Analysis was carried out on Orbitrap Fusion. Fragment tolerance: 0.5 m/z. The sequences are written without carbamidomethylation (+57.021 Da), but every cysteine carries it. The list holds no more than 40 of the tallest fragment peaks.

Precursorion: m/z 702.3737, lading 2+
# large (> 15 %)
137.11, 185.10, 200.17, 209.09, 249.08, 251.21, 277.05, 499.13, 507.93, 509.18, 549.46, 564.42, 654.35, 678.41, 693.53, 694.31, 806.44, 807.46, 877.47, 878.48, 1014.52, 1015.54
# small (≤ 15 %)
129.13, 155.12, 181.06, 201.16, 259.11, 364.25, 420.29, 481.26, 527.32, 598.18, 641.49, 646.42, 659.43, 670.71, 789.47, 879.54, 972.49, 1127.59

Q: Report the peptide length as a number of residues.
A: The peptide has 11 residues.

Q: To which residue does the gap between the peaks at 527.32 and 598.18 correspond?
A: The interval measures 70.86 and matches alanine (A), residue mass 71.04.

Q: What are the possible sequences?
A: EFLHAQEEVK(+8)R(+10)
Assignment confidence: 99%
Competing matches: -

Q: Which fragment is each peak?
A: y1 at 185.10; a2 at 249.08; b2-H2O at 259.11; b2 at 277.05; y3 at 420.29; y8++ at 507.93; b4-H2O at 509.18; b4 at 527.32; y4 at 549.46; y9++ at 564.42; b5 at 598.18; y5 at 678.41; prec-H2O++ at 693.53; y6-NH3 at 789.47; y6 at 806.44; y6 13C at 807.46; y7 at 877.47; y7 13C at 878.48; y8 at 1014.52; y8 13C at 1015.54; y9 at 1127.59

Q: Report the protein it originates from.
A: 26S proteasome regulatory subunit 6B (PSMC4, P43686), residues 71 to 81.

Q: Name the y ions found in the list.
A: y1, y3, y4, y5, y6, y7, y8 and y9.

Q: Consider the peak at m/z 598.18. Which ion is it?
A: The peak at m/z 598.18 is assigned to b5, which represents the first 5 residues (EFLHA), charge 1+.

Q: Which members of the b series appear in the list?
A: b2, b4 and b5.